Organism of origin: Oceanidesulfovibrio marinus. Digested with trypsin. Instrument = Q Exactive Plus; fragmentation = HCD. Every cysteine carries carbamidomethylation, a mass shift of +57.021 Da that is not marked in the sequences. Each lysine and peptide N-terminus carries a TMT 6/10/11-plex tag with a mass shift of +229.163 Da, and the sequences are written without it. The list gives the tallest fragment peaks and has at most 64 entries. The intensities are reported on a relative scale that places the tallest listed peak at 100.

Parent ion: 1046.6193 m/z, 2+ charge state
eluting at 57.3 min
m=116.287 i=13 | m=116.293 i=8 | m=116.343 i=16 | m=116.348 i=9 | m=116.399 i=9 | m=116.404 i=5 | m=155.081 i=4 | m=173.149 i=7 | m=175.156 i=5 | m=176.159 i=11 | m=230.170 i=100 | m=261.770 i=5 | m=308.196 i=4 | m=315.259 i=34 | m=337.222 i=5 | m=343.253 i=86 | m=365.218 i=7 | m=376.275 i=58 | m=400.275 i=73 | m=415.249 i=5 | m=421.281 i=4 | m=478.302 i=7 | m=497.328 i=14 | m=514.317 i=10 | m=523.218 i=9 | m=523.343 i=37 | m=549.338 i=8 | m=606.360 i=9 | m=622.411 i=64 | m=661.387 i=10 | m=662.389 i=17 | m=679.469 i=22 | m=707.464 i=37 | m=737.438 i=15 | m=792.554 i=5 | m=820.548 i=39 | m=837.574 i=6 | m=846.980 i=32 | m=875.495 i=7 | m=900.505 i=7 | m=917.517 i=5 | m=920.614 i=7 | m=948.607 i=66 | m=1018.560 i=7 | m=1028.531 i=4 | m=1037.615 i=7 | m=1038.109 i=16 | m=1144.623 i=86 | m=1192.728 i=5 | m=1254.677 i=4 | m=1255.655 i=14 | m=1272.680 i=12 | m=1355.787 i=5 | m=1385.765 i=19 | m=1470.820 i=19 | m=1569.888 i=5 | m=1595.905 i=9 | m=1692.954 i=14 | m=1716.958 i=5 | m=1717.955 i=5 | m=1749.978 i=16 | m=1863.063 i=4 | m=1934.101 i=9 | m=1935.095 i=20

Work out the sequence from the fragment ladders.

The 2+ precursor at m/z 1046.6193 corresponds to a neutral mass of 2091.224 Da.

y-ion ladder, read starting at the C-terminus, from H2O plus a proton (19.018):
y1 376.275: +357.257 = K(+229.16)
y2 523.343: +147.068 = F
y3 622.411: +99.068 = V
y4 737.438: +115.027 = D
y5 900.505: +163.067 = Y
y7 1144.623: +244.118 = a gap (could be F + P, or L/I + M, in either order)
y8 1272.680: +128.057 = Q
y9 1385.765: +113.085 = L/I
y11 1595.905: +210.140 = a gap (could be L/I + P, in either order)
y12 1692.954: +97.049 = P
y13 1749.978: +57.024 = G
Last y ion to whole peptide (MH+): 342.25 = L/I with the terminal +229.16

In the b series, reading runs from the N-terminus and begins at a proton (1.007):
b1 343.253: +342.246 = L/I with the terminal +229.16
b2 400.275: +57.022 = G
b3 497.328: +97.053 = P
b5 707.464: +210.136 = a gap (could be L/I + P, in either order)
b6 820.548: +113.084 = L/I
b7 948.607: +128.059 = Q
b9 1192.728: +244.121 = a gap (could be F + P, or L/I + M, in either order)
b10 1355.787: +163.059 = Y
b11 1470.820: +115.033 = D
b12 1569.888: +99.068 = V
b13 1716.958: +147.070 = F
Interval from the last b ion to the full peptide (MH+ less H2O): 357.26 = K(+229.16)

The steps fix LGP[gap 210.136]LQ[gap 244.121]YDVFK, where a mass stands for residues that they leave open. L is written for L/I.

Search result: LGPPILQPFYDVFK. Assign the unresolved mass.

- PI: calculated 210.137, observed 210.136
- PF: calculated 244.121, observed 244.121
Whole peptide: calculated 2091.217 Da, measured 2091.224.

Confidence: almost certain, 99%
Assignments: int GP (155.081); tag ion (230.170); int PPI (308.196); a_1 (315.259); b_1 (343.253); int GPPI (365.218); y_1 (376.275); b_2 (400.275); int PPIL (421.281); b_3 (497.328); int PFYD (523.218); y_2 (523.343); int PPILQ (549.338); y_3 (622.411); a_5 (679.469); b_5 (707.464); y_4 (737.438); a_6 (792.554); b_6 (820.548); y_12++ (846.980); y_13++ (875.495); y_5 (900.505); a_7 (920.614); b_7 (948.607); p-H2O++ (1037.615); p-NH3++ (1038.109); y_7 (1144.623); b_9 (1192.728); y_8-H2O (1254.677); y_8-NH3 (1255.655); y_8 (1272.680); b_10 (1355.787); y_9 (1385.765); b_11 (1470.820); b_12 (1569.888); y_11 (1595.905); y_12 (1692.954); b_13 (1716.958); b_13 iso1 (1717.955); y_13 (1749.978)